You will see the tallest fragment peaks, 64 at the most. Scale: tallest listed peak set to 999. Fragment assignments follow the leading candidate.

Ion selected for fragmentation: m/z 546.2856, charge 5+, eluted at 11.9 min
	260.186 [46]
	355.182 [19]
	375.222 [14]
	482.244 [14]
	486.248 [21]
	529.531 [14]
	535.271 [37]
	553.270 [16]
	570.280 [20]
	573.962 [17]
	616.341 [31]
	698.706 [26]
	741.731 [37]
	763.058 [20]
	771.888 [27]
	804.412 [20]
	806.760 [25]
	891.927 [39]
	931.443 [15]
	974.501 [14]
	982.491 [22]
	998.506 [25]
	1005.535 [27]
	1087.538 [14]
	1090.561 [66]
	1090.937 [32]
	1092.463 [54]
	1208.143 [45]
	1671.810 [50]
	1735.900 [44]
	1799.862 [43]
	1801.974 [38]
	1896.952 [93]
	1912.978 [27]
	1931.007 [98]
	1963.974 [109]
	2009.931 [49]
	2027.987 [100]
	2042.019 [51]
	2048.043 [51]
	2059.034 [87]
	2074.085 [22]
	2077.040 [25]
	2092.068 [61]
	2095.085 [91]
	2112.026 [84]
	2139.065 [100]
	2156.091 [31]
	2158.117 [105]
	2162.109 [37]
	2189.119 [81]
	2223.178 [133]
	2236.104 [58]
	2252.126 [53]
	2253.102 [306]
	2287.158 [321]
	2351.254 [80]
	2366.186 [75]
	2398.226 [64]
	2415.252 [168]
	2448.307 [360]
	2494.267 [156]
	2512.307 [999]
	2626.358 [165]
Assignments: y3 (375.22) | y4-NH3 (486.25) | b5-NH3 (553.27) | b5 (570.28) | y18 3+ (763.06) | y19 2+ (1208.14) | y14 (1801.97) | y15-H2O (1912.98) | y15 (1931.01) | y16-NH3 (2042.02) | b17-CH4SO (2048.04) | y16 (2059.03) | b17 (2112.03) | y17 (2158.12) | y18-CH4SO (2223.18) | y18 (2287.16) | y19-CH4SO (2351.25) | y19-NH3 (2398.23) | y19 (2415.25) | y20-CH4SO (2448.31) | y20-H2O (2494.27) | y20 (2512.31) | y21 (2626.36)
Best candidate: TNPKEVQEM[Oxidation]RNKIREQNLQDIK
How sure: 0.90
PTMs: oxidation on M9 | Molecular formula: C113H195N37O39S | Monoisotopic mass: 2726.4134 Da | Mass error: -8.0 ppm | Cleavages seen: 10 of 21 | Organism: Rattus norvegicus | Stretches of unproven order: M9-N17, L18-Q19, D20-K22

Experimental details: The biological source of the sample is Rattus norvegicus. Sample conditions: material: striatal slice releasate; extract: C18 microbead capture. The peptides went into the measurement without being digested by a protease. Recorded on timsTOF Pro 2.